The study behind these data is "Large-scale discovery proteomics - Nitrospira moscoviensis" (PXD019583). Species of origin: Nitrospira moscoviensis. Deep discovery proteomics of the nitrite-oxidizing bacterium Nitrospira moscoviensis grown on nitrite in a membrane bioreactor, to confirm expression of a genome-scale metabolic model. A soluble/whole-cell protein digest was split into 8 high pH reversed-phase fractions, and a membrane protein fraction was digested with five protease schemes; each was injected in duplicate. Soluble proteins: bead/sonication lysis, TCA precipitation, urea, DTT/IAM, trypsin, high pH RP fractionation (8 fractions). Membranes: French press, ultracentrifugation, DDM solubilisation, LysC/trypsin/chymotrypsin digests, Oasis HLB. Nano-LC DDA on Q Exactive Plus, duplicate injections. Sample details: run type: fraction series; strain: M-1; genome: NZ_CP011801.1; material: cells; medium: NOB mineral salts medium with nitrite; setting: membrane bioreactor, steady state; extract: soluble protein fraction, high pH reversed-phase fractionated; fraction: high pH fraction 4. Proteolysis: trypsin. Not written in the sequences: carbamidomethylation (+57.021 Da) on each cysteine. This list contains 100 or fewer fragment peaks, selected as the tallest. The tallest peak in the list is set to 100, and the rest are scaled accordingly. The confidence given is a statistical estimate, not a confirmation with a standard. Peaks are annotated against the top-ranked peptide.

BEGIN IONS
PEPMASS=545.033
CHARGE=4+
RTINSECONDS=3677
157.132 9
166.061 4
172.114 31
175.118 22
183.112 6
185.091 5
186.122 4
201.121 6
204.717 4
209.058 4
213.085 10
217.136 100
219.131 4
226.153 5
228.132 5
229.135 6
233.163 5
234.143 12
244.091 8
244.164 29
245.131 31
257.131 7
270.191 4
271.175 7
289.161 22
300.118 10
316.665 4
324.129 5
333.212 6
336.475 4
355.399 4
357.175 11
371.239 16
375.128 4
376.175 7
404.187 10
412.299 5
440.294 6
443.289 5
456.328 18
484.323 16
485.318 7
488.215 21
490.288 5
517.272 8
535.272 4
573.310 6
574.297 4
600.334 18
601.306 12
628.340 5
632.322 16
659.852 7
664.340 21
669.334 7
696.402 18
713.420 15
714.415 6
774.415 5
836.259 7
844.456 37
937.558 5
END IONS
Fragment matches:
456.33  a4+
696.40  b6+
484.32  b4+
632.32  y6+
371.24  b3+
234.14  y2+
333.21  y3+
535.27  y5+
316.67  y6++
186.12  b3++
270.19  b2+
Candidate: RLTIPDLQAHDGLDPSDVSK 0.90
Theoretical neutral mass: 2176.1124 Da | Intensity explained: 16% | Cleavages seen: 8 of 19 | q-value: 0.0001 | From protein: Phenylalanine--tRNA ligase alpha subunit (pheS, A0A0K2G826) | Residues the ladder does not order: R1-L2, P5-D6, L7-D14, S16-D17, S19-K20